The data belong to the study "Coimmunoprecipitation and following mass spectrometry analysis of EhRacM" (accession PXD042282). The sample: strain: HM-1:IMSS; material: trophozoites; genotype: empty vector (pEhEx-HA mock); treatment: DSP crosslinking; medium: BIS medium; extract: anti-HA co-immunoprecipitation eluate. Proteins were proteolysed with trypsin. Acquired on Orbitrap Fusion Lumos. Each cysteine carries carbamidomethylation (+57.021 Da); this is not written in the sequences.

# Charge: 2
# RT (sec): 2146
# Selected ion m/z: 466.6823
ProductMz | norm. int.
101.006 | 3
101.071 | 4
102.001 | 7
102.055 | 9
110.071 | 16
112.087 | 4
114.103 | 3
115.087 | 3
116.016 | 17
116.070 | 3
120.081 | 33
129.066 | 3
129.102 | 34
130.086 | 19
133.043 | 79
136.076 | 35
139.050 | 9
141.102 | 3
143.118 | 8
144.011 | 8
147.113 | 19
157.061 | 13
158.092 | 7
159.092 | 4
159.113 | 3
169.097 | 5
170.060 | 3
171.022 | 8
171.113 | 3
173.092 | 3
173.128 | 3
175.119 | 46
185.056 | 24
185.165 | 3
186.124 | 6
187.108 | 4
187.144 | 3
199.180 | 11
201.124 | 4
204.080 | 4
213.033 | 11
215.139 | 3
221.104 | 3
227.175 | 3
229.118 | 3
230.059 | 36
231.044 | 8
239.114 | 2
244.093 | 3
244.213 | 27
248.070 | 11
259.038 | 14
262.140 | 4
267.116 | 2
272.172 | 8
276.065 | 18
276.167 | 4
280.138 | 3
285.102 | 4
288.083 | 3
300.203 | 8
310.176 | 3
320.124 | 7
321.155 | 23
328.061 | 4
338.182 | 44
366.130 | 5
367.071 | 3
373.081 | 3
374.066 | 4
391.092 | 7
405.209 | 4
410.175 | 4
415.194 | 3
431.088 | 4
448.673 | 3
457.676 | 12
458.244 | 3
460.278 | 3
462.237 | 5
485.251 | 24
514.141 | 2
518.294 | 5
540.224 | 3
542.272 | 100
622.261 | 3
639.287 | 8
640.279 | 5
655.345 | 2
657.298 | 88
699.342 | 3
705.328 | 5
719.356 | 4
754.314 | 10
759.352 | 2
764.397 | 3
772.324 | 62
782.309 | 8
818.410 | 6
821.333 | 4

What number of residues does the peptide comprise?
Its length is 7 residues.

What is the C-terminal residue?
Residue: arginine (R).

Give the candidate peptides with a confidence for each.
CDDGFYR (prob. 0.99)

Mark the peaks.
175.119 (y1) | 338.182 (y2) | 485.251 (y3) | 542.272 (y4) | 657.298 (y5) | 772.324 (y6) | 276.065 (b2) | 391.092 (b3) | 158.092 (y1-NH3) | 321.155 (y2-NH3) | 639.287 (y5-H2O) | 640.279 (y5-NH3) | 754.314 (y6-H2O) | 373.081 (b3-H2O) | 133.043 (a1) | 248.070 (a2) | 457.676 (precursor-H2O++) | 288.083 (int(DDG)) | 320.124 (int(DGF)) | 112.087 (R-NH3 immonium) | 120.081 (F immonium) | 136.076 (Y immonium)